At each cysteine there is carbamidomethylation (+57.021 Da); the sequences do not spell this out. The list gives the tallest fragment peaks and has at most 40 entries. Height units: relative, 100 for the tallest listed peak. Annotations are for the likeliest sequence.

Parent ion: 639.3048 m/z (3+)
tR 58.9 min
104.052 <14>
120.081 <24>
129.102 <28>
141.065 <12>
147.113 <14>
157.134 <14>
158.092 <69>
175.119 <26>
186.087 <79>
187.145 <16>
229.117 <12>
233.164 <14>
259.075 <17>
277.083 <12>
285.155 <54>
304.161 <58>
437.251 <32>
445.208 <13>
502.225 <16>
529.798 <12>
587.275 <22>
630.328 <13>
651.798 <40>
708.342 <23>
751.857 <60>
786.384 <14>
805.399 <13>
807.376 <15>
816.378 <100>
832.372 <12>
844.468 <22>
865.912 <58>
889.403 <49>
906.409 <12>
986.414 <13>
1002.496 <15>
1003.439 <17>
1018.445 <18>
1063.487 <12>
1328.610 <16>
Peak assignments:
y14++ 816.378
b2 186.087
a2 158.092
y13++ 751.857
y15++ 865.912
y2 304.161
b3 285.155
y11++ 651.798
y1 175.119
y12++ 708.342
y10++ 587.275
y8 1003.439
y8++ 502.225
y14-H2O++ 807.376
y8-NH3 986.414
internal VE 229.117
Sequence: NAVESIEAVPSDERDER
Reliability: 99%
Competing matches: n/a
PTMs: none
Error: +0.3 ppm
Explained intensity: 61%
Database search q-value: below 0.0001
Precursor neutral mass: 1914.893 Da
Residues the ladder does not order: N1-A2, A8-V9, P10-D15

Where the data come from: The digesting enzyme was trypsin. Peptides were fragmented with HCD and the spectra were recorded on Orbitrap Exploris 480.